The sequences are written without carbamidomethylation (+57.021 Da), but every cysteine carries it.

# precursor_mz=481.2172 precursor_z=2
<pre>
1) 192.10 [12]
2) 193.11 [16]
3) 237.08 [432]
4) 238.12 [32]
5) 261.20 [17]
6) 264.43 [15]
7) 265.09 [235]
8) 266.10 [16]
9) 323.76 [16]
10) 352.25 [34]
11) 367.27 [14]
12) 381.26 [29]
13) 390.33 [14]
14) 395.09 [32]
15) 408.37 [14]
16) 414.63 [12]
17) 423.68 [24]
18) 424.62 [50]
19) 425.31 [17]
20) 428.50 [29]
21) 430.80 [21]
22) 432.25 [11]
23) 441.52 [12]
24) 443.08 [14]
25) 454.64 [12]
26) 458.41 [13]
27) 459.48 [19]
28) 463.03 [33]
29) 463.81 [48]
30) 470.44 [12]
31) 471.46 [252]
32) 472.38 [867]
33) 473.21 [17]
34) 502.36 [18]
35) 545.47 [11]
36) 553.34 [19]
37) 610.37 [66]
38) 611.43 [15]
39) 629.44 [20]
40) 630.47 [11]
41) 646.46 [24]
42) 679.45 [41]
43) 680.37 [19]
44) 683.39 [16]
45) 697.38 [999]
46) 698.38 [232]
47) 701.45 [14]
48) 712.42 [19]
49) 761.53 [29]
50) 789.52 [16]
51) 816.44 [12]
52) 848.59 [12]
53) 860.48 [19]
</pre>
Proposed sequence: TYSGYENK
ID confidence: 99%
Modifications: none; Molecular formula: C42H60N10O16; Calculated mass: 960.4189 Da; Share of listed intensity explained: 74%; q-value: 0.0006; From protein: Transcription termination/antitermination protein NusG (nusG, Q06795); Species: Bacillus subtilis; Termini: one end was not made by the enzyme; Residues whose order the peaks leave open: G4-K8
Fragment assignments: a2 at 237.08; b2 at 265.09; b3 at 352.25; a4 at 381.26; y7^2 at 430.80; prec-H2O^2 at 472.38; y5 at 610.37; y5 13C at 611.43; y6-H2O at 679.45; y6 at 697.38; y6 13C at 698.38

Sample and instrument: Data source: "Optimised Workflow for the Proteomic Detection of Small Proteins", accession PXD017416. Species sampled: Bacillus subtilis subsp. subtilis str. 168. The sample: strain: 168 trp+; material: cells (intracellular proteins); extract: Lys-C digest; method: LTQ Orbitrap Elite, CID. Tandem mass spectra were obtained by CID. Fragment masses are of low resolution, good to about 0.5 m/z.